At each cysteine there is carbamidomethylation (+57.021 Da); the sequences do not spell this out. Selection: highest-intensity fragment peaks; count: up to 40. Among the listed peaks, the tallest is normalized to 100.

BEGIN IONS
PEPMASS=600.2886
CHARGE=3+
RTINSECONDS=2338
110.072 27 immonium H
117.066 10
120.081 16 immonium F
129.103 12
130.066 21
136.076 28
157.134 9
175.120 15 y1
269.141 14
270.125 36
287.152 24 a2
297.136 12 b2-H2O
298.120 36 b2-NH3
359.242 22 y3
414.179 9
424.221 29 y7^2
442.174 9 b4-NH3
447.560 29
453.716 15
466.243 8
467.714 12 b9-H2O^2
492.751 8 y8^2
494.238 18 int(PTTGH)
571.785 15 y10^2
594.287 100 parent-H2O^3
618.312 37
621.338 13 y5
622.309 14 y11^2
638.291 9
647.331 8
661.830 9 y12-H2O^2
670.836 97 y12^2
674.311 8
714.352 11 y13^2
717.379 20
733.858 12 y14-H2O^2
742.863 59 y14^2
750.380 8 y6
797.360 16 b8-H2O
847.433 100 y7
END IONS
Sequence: QWGSPTTGHPEFDIAR
Posterior probability: 99%
Modifications: none | Molecular formula: C80H115N23O25 | Calculated monoisotopic mass: 1797.8434 Da | Error: +0.3 ppm | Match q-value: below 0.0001 | Precursor neutral mass: 1797.844 Da

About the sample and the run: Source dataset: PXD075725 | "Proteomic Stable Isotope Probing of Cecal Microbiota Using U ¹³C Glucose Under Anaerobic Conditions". Conditions of this sample: organism: mouse cecal microbiota; treatment: 100% U-13C glucose labelling; medium: deoxygenated M9 medium with 0.3 g/L sodium thioglycolate; setting: anaerobic incubation. Digest: trypsin. Fragmentation by HCD; spectra measured on Orbitrap Fusion Lumos.